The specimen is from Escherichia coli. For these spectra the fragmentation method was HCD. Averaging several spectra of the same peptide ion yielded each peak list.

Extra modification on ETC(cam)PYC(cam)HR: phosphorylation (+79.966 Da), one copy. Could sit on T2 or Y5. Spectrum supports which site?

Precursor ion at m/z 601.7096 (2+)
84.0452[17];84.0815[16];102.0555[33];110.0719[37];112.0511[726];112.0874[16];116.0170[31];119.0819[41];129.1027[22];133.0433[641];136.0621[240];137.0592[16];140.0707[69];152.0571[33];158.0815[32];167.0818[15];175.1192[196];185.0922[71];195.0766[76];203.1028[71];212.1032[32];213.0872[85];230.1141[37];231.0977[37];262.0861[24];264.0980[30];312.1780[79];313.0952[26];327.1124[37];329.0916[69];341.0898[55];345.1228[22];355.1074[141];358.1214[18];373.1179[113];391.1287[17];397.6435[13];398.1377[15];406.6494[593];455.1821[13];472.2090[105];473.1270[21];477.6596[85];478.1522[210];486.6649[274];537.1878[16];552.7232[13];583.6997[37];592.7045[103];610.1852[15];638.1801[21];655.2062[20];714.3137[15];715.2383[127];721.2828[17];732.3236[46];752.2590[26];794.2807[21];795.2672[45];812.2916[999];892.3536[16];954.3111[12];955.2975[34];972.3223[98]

The observation of y5++ at 406.6494, y6++ at 486.6649 and y5+ at 812.2916 is consistent with Y5 and inconsistent with T2. The modification is on Y5: ETC(cam)PY(ph)C(cam)HR.

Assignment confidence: 0.99
Assignments:
imm. E-H2O	84.0452
a1+	102.0555
imm. H	110.0719
imm. R-NH3	112.0874
imm. C(cam)	133.0433
y1+	175.1192
a2+	203.1028
b2-H2O+	213.0872
b2+	231.0977
int TC(cam)	262.0861
y2+	312.1780
int PY(ph)-CO	313.0952
int PY(ph)	341.0898
y4++	358.1214
b3-H2O+	373.1179
b3+	391.1287
y5-NH3++	398.1377
y5++	406.6494
y3-NH3+	455.1821
y3+	472.2090
y6-NH3++	478.1522
y6++	486.6649
y7++	537.1878
precursor-H3PO4++	552.7232
precursor-H2O++	592.7045
int PY(ph)C(cam)H	638.1801
y4+	715.2383
y5-NH3+	795.2672
y5+	812.2916
y6-NH3+	955.2975
y6+	972.3223